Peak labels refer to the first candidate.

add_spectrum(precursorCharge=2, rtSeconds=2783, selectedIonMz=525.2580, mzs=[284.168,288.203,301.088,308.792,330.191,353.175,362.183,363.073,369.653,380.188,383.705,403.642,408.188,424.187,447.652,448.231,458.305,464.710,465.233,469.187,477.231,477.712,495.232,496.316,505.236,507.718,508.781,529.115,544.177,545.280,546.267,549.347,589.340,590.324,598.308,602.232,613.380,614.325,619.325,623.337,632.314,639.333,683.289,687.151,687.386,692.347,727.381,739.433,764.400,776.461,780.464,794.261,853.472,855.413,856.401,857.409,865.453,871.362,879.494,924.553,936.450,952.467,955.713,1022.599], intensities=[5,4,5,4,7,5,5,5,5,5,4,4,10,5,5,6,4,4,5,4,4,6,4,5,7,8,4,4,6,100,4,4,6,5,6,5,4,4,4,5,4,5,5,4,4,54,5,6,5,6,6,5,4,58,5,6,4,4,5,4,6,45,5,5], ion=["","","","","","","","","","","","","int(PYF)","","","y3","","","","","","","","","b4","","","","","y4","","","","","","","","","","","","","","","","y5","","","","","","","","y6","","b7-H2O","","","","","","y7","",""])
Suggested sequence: PPYFPLC(+57.02)R (confidence 99%)
Modifications: carbamidomethylation on C7
Chemical formula: C50H72N12O11S
Theoretical neutral mass: 1048.5164 Da
Cleavages seen: 5 of 7
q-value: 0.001
Specificity: one end was not made by the enzyme

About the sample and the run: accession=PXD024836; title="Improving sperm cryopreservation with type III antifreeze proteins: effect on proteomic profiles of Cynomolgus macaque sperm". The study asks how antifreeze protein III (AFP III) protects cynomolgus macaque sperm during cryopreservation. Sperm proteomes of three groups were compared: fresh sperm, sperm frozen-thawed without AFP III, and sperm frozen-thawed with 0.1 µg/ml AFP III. Sample conditions: organism: Macaca fascicularis; material: sperm. Proteins were digested with trypsin. The measurements were made on timsTOF Pro.